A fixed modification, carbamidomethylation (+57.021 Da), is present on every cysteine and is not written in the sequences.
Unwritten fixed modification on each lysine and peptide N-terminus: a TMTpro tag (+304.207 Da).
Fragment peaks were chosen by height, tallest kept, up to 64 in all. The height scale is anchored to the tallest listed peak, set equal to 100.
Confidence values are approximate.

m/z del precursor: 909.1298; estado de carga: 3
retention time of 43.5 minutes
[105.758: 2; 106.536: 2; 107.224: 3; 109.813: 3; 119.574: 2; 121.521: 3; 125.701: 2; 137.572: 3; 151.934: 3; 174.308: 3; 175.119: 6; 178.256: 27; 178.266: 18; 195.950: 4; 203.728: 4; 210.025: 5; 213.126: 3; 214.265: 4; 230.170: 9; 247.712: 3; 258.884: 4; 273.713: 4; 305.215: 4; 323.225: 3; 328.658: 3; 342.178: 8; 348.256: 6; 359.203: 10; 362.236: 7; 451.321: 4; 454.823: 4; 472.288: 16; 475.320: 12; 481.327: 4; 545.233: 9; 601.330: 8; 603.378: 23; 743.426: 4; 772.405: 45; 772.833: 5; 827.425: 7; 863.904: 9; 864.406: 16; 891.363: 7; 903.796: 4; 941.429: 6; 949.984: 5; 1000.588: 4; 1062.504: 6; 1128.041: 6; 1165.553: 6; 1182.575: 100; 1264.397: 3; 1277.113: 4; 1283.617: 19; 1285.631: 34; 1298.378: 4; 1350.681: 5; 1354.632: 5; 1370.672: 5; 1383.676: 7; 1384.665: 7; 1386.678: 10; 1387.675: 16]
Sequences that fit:
1) GLQPALDRSEGDPSNGPEELPSR, confident, 99%
Modified residues: only the fixed ones
Formula: C108[13C]7H186N32[15N]2O42
Monoisotopic mass: 2724.3639 Da
Precursor error: +1.3 ppm
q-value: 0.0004
From protein: Raftlin (Rftn1, Q6A0D4)
Position in protein: 255-277
Taxon: Mus musculus
Precursor neutral mass: 2724.368 Da
Peak labels: 1182.575 [y11]; 772.405 [b12²⁺]; 603.378 [b3]; 472.288 [y4]; 864.406 [y16²⁺ iso1]; 475.320 [b2]; 359.203 [y3]; 863.904 [y16²⁺]; 601.330 [y5]; 342.178 [y3-NH3]; 827.425 [y7]; 362.236 [b1]; 175.119 [y1]; 1165.553 [y11-NH3]; 949.984 [b16²⁺]; 1354.632 [y13]; 305.215 [whole tag]

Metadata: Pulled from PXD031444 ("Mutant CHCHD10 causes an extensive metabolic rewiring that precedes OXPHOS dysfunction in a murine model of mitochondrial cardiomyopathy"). The origin of the sample is Mus musculus. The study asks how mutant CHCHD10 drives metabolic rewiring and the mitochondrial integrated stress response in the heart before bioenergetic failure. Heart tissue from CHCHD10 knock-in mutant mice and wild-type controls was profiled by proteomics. Sample details: material: heart. The sample was digested using trypsin. MS/MS on Orbitrap Fusion Lumos, fragmentation by HCD.